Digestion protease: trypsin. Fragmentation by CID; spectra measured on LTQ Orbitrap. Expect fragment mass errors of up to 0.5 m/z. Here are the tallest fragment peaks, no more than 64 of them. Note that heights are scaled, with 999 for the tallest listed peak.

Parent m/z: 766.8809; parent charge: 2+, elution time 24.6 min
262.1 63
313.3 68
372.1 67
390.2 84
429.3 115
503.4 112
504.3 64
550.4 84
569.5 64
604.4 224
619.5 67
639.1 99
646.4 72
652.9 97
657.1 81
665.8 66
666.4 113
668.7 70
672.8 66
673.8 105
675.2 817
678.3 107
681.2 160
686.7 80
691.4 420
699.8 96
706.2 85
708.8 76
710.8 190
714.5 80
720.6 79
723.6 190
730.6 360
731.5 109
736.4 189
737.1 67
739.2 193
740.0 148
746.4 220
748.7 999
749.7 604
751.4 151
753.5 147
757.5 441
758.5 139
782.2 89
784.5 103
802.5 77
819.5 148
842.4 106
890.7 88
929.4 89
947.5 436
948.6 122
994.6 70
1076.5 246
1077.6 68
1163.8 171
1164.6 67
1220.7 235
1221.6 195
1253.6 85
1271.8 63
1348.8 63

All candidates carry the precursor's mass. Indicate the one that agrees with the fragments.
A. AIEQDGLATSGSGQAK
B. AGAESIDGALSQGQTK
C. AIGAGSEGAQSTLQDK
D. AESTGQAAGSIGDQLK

C

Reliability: firm
Annotated peaks:
* 262.1 = y_2
* 313.3 = b_4
* 390.2 = y_3
* 429.3 = a_6
* 503.4 = y_4
* 604.4 = y_5
* 646.4 = y_13^2
* 665.8 = y_14-H2O^2
* 675.2 = y_14^2
* 691.4 = y_6
* 714.5 = b_9
* 757.5 = prec-H2O^2
* 802.5 = y_7-NH3
* 819.5 = y_7
* 842.4 = b_10
* 929.4 = b_11
* 947.5 = y_9
* 948.6 = y_9 M+1
* 1076.5 = y_10
* 1077.6 = y_10 M+1
* 1220.7 = y_12
* 1221.6 = y_12 M+1
* 1253.6 = b_14-H2O
* 1271.8 = b_14
* 1348.8 = y_14